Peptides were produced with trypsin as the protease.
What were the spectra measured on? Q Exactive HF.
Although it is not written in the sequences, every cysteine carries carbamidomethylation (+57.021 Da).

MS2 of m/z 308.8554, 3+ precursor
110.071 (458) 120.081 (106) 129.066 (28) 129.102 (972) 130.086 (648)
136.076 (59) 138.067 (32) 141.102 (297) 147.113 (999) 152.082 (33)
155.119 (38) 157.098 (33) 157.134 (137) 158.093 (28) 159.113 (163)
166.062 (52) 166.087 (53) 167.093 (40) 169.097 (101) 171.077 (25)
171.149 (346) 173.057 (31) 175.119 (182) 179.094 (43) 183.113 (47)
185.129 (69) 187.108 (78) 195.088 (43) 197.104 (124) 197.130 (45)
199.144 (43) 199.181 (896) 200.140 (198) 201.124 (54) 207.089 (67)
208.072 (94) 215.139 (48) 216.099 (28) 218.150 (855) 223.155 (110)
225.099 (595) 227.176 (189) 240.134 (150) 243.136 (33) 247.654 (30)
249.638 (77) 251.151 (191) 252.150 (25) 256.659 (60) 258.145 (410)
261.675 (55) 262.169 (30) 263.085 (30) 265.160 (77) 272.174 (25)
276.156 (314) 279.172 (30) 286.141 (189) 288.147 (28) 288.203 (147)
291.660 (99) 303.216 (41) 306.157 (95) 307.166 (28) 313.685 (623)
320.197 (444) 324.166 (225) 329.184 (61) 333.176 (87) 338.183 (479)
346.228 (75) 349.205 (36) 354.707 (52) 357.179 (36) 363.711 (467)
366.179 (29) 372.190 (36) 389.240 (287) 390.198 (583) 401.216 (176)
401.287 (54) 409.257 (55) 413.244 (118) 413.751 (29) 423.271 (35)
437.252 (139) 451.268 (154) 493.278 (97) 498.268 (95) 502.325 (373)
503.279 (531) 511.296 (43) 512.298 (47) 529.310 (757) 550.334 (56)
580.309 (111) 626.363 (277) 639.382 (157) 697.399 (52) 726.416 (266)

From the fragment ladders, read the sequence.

In neutral form, the 3+ precursor at m/z 308.8554 has a mass of 923.544 Da.

y series, C-terminal residue first, counted from water plus a proton (19.018):
y1 147.113: +128.095 = K
y2 276.156: +129.043 = E
y3 389.240: +113.084 = L/I
y4 502.325: +113.085 = L/I
y5 639.382: +137.057 = H
y6 726.416: +87.034 = S
Last y ion to MH+: 198.14 = maybe V + V

Sequence with mass gaps: [198.14]SHLLEK. Read L as L or I.

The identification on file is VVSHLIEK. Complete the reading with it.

198.14 = VV (calculated 198.137)
Total: 923.544 Da calculated, 923.544 Da from the precursor.

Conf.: 0.99
Fragment annotation: 110.071 is imm H | 129.102 is y1-H2O | 130.086 is y1-NH3 | 147.113 is y1 | 171.149 is a2 | 199.144 is b2 | 258.145 is y2-H2O | 276.156 is y2 | 306.157 is VSH-H2O internal | 320.197 is y5 2+ | 324.166 is VSH internal | 338.183 is SHL internal | 354.707 is y6-H2O 2+ | 363.711 is y6 2+ | 389.240 is y3 | 413.244 is y7 2+ | 437.252 is VSHL internal | 451.268 is SHLI internal | 493.278 is HLIE internal | 502.325 is y4 | 639.382 is y5 | 726.416 is y6